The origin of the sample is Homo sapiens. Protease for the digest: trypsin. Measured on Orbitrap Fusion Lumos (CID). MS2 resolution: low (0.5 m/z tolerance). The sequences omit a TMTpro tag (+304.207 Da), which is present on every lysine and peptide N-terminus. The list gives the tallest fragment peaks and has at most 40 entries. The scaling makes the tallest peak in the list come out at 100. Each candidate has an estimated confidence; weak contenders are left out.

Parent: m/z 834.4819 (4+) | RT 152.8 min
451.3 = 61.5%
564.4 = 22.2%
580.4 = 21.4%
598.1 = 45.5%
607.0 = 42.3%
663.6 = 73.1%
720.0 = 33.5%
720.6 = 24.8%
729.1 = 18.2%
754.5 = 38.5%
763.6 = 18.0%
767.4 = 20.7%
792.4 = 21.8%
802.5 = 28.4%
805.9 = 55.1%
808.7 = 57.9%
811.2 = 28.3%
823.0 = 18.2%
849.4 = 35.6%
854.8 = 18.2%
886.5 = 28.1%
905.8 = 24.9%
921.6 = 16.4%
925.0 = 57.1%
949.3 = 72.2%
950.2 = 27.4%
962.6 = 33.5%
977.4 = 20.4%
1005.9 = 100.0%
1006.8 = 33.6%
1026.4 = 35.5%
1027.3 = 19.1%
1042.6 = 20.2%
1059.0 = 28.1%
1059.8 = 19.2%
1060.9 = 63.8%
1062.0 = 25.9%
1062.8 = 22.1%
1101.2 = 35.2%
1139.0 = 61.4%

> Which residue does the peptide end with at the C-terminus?
Lysine, written K.

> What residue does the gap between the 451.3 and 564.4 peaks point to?
The gap equals 113.1 and corresponds to leucine or isoleucine (L/I), which has a residue mass of 113.1.

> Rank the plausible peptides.
#1 QQQEGLSHLISIIKDDLEDIK - very high

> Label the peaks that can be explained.
  451.3 y1
  564.4 y2
  607.0 b8++
  663.6 b9++
  720.0 b10++
  729.1 b14+++
  754.5 y14+++ or b11-H2O++
  763.6 b11++
  767.4 b15+++
  792.4 y8++
  808.7 y4
  811.2 b12-H2O++
  886.5 b18+++
  905.8 y10++
  921.6 y5
  949.3 y11++
  1005.9 y12++

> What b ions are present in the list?
b8, b9, b10, b11, b14, b15 and b18.